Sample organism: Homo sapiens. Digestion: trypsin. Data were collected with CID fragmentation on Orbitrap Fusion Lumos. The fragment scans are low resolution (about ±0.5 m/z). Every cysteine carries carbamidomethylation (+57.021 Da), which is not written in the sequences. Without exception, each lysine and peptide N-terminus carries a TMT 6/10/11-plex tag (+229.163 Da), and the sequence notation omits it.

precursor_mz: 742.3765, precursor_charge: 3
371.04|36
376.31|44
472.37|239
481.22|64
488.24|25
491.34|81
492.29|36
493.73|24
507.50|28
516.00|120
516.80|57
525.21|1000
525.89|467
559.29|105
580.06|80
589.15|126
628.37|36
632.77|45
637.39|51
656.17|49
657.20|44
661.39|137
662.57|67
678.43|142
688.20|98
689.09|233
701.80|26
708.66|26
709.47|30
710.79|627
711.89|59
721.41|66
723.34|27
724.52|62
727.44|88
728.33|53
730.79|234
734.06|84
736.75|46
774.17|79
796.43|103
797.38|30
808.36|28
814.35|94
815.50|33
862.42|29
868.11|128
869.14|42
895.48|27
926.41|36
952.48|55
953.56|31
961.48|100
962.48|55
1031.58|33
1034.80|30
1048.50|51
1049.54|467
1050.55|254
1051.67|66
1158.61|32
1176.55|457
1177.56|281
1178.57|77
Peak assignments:
y1 376.31
y2 491.34
y4 661.39
y5 808.36
y6 895.48
y7 952.48
y8 1049.54
y10^2 632.77
b2 488.24
b5 727.44
b6 814.35
b7 961.48
b8 1048.50
b9 1176.55
b10^2 637.39
b15^2 868.11
b6-18 796.43
y8^2 or b8^2 525.21
b9^2 or y9^2 589.15
y2 13C 492.29
y4 13C 662.57
b5 13C 728.33
b6-18 13C 797.38
b6 13C 815.50
y7 13C 953.56
b7 13C 962.48
y8 13C 1050.55
Peptide call: EEPAASFSQPGSM(+15.99)GLDK (high, 99%)
Chemical formula: C90[13C]8H155N21[15N]2O33S; Monoisotopic mass: 2224.1087 Da; Cleavages seen: 12 of 16; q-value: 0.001; Species: Homo sapiens; Cleavage: one end was not made by the enzyme; Stretches of unproven order: E1-E2, P3-A5, G14-L15